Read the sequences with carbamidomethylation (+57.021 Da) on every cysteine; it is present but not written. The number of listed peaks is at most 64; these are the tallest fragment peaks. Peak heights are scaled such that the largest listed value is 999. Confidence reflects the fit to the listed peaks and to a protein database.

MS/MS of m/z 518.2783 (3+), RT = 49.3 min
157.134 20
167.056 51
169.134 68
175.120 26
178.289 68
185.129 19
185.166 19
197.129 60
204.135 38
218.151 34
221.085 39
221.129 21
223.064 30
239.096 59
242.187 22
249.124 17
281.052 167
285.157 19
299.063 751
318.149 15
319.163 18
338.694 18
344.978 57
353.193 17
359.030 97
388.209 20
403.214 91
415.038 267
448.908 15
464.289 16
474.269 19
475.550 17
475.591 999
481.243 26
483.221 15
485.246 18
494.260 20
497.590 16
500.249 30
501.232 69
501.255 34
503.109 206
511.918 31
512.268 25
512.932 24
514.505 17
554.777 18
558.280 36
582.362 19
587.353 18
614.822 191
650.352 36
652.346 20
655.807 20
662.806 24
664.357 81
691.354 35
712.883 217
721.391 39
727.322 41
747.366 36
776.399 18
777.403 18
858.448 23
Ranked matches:
1) GAPVIEQHAADFVAK - very high, 99%
Elemental formula: C70H109N19O21; Calculated monoisotopic mass: 1551.8045 Da; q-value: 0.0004; From protein: Uncharacterized protein YneG (yneG, P76148); Protein positions: 34-48; Precursor neutral mass: 1551.813 Da
Assigned peaks:
157.134 20 ?
167.056 51 ?
169.134 68 ?
175.120 26 ?
178.289 68 ?
185.129 19 ?
185.166 19 ?
197.129 60 ?
204.135 38 ?
218.151 34 y(2)
221.085 39 ?
221.129 21 ?
223.064 30 ?
239.096 59 ?
242.187 22 ?
249.124 17 ?
281.052 167 ?
285.157 19 ?
299.063 751 ?
318.149 15 ?
319.163 18 ?
338.694 18 ?
344.978 57 ?
353.193 17 ?
359.030 97 ?
388.209 20 ?
403.214 91 ?
415.038 267 ?
448.908 15 ?
464.289 16 y(4)
474.269 19 ?
475.550 17 ?
475.591 999 y(13)^3
481.243 26 ?
483.221 15 ?
485.246 18 y(9)-NH3^2
494.260 20 ?
497.590 16 ?
500.249 30 ?
501.232 69 ?
501.255 34 ?
503.109 206 ?
511.918 31 ?
512.268 25 prec-H2O^3
512.932 24 ?
514.505 17 ?
554.777 18 ?
558.280 36 y(10)^2
582.362 19 ?
587.353 18 ?
614.822 191 y(11)^2
650.352 36 y(6)
652.346 20 ?
655.807 20 ?
662.806 24 ?
664.357 81 y(12)^2
691.354 35 ?
712.883 217 y(13)^2
721.391 39 y(7)
727.322 41 ?
747.366 36 ?
776.399 18 ?
777.403 18 ?
858.448 23 y(8)

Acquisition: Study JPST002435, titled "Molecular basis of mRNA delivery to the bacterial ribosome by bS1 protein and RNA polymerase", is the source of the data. Species: Escherichia coli. Recorded for this sample: fraction: peptide SEC fraction 11. Digestion of the proteins employed trypsin. The instrument was Orbitrap Fusion Lumos, and the fragmentation method was HCD.